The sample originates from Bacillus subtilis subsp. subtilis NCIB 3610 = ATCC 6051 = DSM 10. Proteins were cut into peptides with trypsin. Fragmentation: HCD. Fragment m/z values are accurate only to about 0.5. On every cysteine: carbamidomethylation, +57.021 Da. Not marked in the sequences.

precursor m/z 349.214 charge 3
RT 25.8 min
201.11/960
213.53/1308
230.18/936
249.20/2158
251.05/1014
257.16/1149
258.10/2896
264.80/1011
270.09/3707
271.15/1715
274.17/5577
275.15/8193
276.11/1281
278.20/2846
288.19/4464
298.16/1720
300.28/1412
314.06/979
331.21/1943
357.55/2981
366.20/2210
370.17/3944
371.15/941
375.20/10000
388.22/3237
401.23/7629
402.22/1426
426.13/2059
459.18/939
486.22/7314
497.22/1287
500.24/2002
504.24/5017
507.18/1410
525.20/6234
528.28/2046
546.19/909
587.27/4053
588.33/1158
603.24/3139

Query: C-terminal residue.
Residue: arginine (R).

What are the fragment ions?
m/z 275.15: b2
m/z 401.23: y3
m/z 288.19: y2
m/z 587.27: y5
m/z 370.17: b3-H2O
m/z 388.22: b3
m/z 528.28: b5-H2O
m/z 500.24: y4
m/z 402.22: y3 M+1
m/z 588.33: y5 M+1
m/z 264.80: b5-H2O^2
m/z 201.11: y3^2
m/z 371.15: b3-H2O M+1
m/z 459.18: b4
m/z 230.18: b4^2
m/z 546.19: b5

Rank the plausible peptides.
HHIASVLLR
Chance of being right: 99%
Also possible: none